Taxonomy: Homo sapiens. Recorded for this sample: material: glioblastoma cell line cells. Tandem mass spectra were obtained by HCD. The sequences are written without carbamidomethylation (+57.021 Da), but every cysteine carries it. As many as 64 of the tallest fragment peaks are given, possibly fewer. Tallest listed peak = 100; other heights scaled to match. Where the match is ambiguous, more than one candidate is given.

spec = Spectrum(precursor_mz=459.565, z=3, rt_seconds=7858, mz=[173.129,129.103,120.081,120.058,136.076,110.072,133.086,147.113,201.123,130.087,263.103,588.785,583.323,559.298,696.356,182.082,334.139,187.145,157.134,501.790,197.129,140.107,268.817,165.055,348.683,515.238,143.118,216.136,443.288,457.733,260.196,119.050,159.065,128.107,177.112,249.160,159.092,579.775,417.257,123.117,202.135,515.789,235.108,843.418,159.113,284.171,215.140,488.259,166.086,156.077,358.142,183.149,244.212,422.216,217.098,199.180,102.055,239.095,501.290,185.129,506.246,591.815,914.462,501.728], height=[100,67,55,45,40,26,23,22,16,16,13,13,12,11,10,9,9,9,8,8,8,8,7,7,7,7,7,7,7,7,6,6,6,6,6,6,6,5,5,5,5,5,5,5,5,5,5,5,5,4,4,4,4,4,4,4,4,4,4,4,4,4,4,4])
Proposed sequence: SLFDAFHAGFHK
Reliability: 0.99
Calculated monoisotopic mass: 1375.6673 Da
Protein: Probable E3 ubiquitin-protein ligase HERC4 (HERC4, Q5GLZ8)
Residues: 911-922
Species: Homo sapiens
Stretches of unproven order: S1-L2, F3-D4, G9-F10
Fragment matches: a2 at 173.13, y1-H2O at 129.10, Imm-F at 120.08, Imm-H at 110.07, y1 at 147.11, b2 at 201.12, y1-NH3 at 130.09, int FD at 263.10, y10++ at 588.79, y5 at 559.30, y6 at 696.36, int FDA at 334.14, y6++ at 348.68, y8++ at 457.73, y10-H2O++ at 579.78, int FD-CO at 235.11, y7 at 843.42, y2 at 284.17, y4 at 488.26, y7++ at 422.22, y9-H2O++ at 506.25, y8 at 914.46